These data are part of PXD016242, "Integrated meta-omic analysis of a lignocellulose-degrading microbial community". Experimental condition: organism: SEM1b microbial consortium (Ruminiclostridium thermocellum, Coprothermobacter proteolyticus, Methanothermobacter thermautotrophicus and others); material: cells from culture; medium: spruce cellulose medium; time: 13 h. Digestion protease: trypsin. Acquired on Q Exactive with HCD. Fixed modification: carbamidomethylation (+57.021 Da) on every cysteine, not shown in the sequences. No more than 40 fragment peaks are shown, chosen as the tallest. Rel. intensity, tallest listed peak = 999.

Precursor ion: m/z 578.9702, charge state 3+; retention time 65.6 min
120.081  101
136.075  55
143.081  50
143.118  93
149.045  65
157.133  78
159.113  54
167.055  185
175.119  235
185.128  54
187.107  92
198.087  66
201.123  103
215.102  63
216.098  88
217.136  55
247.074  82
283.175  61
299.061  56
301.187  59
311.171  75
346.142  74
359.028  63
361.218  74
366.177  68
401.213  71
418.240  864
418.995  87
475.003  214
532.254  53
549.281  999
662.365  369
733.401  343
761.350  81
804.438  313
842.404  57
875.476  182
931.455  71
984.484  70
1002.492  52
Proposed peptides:
1) AGSLSVMDVAAAIMGSVR (confidence 0.70)
2) AGSLSVMDVAAALMGSVR (confidence 0.25)
The I/L forms fit the peaks equally well.
Interpreted peaks (best match):
120.081  101 ?
136.075  55 ?
143.081  50 int(AA)
143.118  93 ?
149.045  65 ?
157.133  78 int(AI-CO)
159.113  54 int(SV-CO)
167.055  185 ?
175.119  235 y1
185.128  54 int(AI)
187.107  92 int(SV)
198.087  66 b3-H2O
201.123  103 int(SL)
215.102  63 int(DV)
216.098  88 b3
217.136  55 ?
247.074  82 int(MD)
283.175  61 ?
299.061  56 ?
301.187  59 ?
311.171  75 b4-H2O
346.142  74 int(VMD)
359.028  63 ?
361.218  74 y3
366.177  68 ?
401.213  71 y4-NH3
418.240  864 y4
418.995  87 ?
475.003  214 ?
532.254  53 y5-NH3
549.281  999 y5
662.365  369 y6
733.401  343 y7
761.350  81 b8
804.438  313 y8
842.404  57 b9-H2O
875.476  182 y9
931.455  71 b10
984.484  70 b11-H2O
1002.492  52 b11